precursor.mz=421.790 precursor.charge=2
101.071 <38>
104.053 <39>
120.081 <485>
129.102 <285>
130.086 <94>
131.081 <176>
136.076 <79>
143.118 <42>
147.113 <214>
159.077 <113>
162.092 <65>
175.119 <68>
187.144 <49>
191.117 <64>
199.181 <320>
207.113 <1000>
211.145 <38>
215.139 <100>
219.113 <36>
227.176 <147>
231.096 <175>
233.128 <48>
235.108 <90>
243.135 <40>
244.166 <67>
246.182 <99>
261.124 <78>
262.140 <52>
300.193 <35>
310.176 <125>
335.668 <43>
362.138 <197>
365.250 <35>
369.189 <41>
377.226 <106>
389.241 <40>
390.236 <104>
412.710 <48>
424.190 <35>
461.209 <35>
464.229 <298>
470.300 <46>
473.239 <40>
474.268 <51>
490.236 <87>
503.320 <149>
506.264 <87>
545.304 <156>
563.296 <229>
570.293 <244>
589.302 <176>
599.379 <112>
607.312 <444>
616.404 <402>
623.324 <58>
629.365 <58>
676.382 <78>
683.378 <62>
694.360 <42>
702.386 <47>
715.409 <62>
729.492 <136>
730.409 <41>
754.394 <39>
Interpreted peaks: 147.113 [y1], 262.140 [y2], 390.236 [y3], 503.320 [y4], 616.404 [y5], 729.492 [y6], 365.250 [y6++], 227.176 [b2], 129.102 [y1-H2O], 130.086 [y1-NH3], 599.379 [y5-NH3], 300.193 [y5-NH3++], 199.181 [a2], 470.300 [internal LLKD]
Sequences that fit:
#1 LLLLKDK - secure
PTMs: none; Elemental formula: C40H75N9O10; Bond coverage: 6 of 6; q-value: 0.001; Species: Cellulophaga lytica; Precursor neutral mass: 841.565 Da; Order not fixed by the main ion series: none
Another precursor seems to contribute: M(+15.99)KDVVIVSMAR, 3+, precursor 422.23. Ions: 175.119 [y1], 464.229 [y4], 490.236 [b4], 563.296 [y5], 589.302 [b5], 676.382 [y6], 702.386 [b6]

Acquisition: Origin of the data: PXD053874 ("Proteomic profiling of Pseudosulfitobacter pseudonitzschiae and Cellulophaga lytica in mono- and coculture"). The study covers Cellulophaga lytica and Pseudosulfitobacter pseudonitzschiae. Recorded for this sample: material: cells from agar colonies; medium: RMAR agar (1.2% agar). The digesting enzyme was trypsin. Fragment spectra were generated by HCD and measured on Orbitrap Exploris 480.